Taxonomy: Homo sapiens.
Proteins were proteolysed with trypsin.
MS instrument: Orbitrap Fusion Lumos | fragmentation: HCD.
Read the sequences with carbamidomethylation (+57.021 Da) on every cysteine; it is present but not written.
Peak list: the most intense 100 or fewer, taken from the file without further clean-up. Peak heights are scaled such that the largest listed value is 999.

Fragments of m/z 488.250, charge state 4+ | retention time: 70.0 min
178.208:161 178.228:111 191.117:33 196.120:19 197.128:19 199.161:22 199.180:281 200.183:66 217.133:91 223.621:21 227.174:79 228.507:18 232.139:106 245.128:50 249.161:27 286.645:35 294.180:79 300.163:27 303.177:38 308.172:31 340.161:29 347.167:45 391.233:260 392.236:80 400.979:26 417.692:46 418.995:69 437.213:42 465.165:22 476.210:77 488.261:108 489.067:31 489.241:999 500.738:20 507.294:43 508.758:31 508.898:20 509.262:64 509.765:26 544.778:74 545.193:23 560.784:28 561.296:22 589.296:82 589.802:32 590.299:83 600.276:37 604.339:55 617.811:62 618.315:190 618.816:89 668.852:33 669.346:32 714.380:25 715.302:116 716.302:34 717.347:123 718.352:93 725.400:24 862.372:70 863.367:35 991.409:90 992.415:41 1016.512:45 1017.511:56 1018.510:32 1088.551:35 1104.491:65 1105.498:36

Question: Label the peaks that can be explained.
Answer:
y3++	196.120
y2+	294.180
b3+	308.172
y3+	391.233
y3+ 13C	392.236
b4+	437.213
internal HEYD	545.193
b5+	600.276
y5+	604.339
b6+	715.302
b6+ 13C	716.302
b7+	862.372
b8+	991.409
b8+ 13C	992.415
b9+	1104.491
b9+ 13C	1105.498

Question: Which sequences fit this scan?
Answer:
1) GIHEYDFEIK(gg)NVPFK | very high, 99%

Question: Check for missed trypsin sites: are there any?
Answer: No site was missed.

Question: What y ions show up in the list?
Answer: y2, y3 and y5.